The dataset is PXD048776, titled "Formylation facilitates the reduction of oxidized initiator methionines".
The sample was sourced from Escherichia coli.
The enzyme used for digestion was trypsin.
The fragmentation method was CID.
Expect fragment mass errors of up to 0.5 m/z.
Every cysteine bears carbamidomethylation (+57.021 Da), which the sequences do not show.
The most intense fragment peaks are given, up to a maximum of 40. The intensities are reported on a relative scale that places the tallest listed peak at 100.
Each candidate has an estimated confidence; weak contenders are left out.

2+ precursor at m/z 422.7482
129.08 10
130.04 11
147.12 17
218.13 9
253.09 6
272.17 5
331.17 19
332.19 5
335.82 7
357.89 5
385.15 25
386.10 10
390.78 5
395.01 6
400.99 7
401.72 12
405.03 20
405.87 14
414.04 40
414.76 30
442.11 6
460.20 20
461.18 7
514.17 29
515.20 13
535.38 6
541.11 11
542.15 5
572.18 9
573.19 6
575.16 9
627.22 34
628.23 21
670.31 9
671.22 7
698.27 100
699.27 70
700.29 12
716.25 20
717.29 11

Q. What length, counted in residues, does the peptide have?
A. Length: 7 residues.

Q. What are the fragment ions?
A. [(129.08, "y1-18"), (130.04, "y1-17"), (147.12, "y1"), (218.13, "y2"), (253.09, "b2-17"), (331.17, "y3"), (385.15, "b3"), (414.04, "prec-18^2+"), (442.11, "y4-18"), (460.20, "y4"), (461.18, "y4 isotope"), (514.17, "b4"), (515.20, "b4 isotope"), (575.16, "y5"), (627.22, "b5"), (670.31, "a6"), (698.27, "b6")]

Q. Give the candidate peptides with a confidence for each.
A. LRDELAK
Est. probability: 0.99

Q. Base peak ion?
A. The annotation at m/z 698.27 is b6, which stands for the first 6 residues (LRDELA), charge 1+.

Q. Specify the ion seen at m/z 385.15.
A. Peak m/z 385.15 -> b3: the first 3 residues (LRD), charge 1+.

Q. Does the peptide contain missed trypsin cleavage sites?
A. The sequence shows 1: after R2.